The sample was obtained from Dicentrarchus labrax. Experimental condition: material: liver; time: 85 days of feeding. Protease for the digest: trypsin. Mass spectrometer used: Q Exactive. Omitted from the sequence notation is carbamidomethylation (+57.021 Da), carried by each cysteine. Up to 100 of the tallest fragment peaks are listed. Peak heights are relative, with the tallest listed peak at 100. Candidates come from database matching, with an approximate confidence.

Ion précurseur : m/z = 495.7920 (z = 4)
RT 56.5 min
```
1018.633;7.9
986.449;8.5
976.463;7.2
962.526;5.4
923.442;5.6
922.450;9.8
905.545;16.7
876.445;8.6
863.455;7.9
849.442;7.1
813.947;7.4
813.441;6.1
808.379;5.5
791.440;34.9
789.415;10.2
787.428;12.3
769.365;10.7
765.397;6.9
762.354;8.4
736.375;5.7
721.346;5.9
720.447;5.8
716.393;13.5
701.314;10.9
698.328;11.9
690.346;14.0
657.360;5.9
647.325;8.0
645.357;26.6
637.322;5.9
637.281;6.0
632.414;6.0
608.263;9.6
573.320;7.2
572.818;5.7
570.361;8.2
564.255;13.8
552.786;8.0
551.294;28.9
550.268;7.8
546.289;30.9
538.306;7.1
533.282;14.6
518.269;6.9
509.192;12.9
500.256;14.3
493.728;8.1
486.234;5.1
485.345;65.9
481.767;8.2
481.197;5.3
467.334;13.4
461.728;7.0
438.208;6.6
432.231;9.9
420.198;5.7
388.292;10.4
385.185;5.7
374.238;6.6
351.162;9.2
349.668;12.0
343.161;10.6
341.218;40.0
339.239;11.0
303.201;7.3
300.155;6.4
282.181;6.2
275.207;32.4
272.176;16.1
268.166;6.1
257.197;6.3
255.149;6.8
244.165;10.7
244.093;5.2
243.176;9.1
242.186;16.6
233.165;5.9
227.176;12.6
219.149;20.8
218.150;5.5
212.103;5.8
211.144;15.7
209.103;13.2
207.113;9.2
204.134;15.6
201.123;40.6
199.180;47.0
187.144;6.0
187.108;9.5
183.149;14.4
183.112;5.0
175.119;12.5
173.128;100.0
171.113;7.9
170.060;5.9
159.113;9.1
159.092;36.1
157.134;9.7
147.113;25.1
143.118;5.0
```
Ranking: {"IIKPCNHVLSVSFPIKK": "99%"}
Modifications: only the fixed ones
Formula: C92H154N24O22S
Mass error: -0.1 ppm
Matched intensity: 28%
Bonds covered: 10 of 16
Protein match: Glutamate dehydrogenase 1, mitochondrial (LOC127361278, A0A8P4K0K0)
Taxon: Dicentrarchus labrax
Assignments: 485.345 y4 | 199.180 a2 | 275.207 y2 | 147.113 y1 | 905.545 y8 | 467.334 y4-18 | 509.192 internal PCNH | 227.176 b2 | 339.239 internal IKP | 388.292 y3 | 432.231 b7^2+ | 608.263 internal PCNHV | 243.176 y4^2+ | 481.767 b8^2+ | 863.455 b7 | 1018.633 y9 | 813.947 y14^2+ iso1 | 573.320 b10-18^2+ iso1 | 538.306 b9^2+ | 257.197 y2-18 | 813.441 y14^2+ | 632.414 y5 | 721.346 internal PCNHVL | 572.818 b10-18^2+ | 218.150 b4-17^2+ | 962.526 b8